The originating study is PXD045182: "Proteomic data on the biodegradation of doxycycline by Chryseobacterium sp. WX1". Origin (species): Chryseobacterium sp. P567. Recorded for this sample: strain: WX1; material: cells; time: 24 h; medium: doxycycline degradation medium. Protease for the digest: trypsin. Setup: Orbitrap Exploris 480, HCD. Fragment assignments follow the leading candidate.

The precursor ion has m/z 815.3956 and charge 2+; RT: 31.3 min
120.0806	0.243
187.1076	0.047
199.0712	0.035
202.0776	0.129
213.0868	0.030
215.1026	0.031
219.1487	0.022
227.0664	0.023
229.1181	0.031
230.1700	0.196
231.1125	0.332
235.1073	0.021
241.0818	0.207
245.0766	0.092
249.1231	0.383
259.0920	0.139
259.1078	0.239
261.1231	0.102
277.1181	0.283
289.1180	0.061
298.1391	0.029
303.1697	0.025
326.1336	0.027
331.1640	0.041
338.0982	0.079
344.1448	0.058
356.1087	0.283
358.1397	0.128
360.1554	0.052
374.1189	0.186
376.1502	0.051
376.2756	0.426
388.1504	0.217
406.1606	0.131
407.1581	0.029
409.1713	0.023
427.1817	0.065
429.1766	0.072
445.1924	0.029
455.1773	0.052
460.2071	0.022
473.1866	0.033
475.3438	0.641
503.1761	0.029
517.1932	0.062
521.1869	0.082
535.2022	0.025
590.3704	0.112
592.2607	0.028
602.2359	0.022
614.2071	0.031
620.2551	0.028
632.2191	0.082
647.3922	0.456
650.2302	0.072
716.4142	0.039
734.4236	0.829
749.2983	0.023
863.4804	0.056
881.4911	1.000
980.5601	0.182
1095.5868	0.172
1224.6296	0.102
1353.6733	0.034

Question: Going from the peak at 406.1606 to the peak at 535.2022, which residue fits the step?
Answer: A difference of 129.0416 is observed; it matches glutamate (E), residue mass 129.0426.

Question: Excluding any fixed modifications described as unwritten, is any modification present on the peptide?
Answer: Yes. Modification entry: a TMT 6/10/11-plex tag on K12.

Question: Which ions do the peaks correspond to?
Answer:
120.0806 → immonium F
187.1076 → int DV-CO
215.1026 → int DV
227.0664 → int ED-H2O
230.1700 → cleaved tag
235.1073 → int FS
241.0818 → int EE-H2O
245.0766 → int ED
249.1231 → a2
259.0920 → int EE
259.1078 → b2-H2O
277.1181 → b2
326.1336 → int EDV-H2O
344.1448 → int EDV
356.1087 → int EED-H2O
374.1189 → int EED
376.2756 → y1
388.1504 → b3-H2O
406.1606 → b3
407.1581 → int FSGD
473.1866 → int EEDV
475.3438 → y2
517.1932 → b4-H2O
521.1869 → int FEED
535.2022 → b4
590.3704 → y3
632.2191 → b5-H2O
647.3922 → y4
650.2302 → b5
716.4142 → y5-H2O
734.4236 → y5
749.2983 → b6
863.4804 → y6-H2O
881.4911 → y6
980.5601 → y7
1095.5868 → y8
1224.6296 → y9
1353.6733 → y10

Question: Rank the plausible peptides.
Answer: EFEEDVFSGDVK[TMT6plex] 99%

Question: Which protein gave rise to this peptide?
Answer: oxoglutarate dehydrogenase (succinyl-transferring) (EU348_07545, A0A411DKZ5, Chryseobacterium indologenes), residues 284 to 295 (not unique: other genes encoding it, 5).

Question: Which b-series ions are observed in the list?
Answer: b2, b3, b4, b5 and b6.

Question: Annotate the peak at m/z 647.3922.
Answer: m/z 647.3922 is assigned as y4, that is, the last 4 residues (GDVK), charge 1+.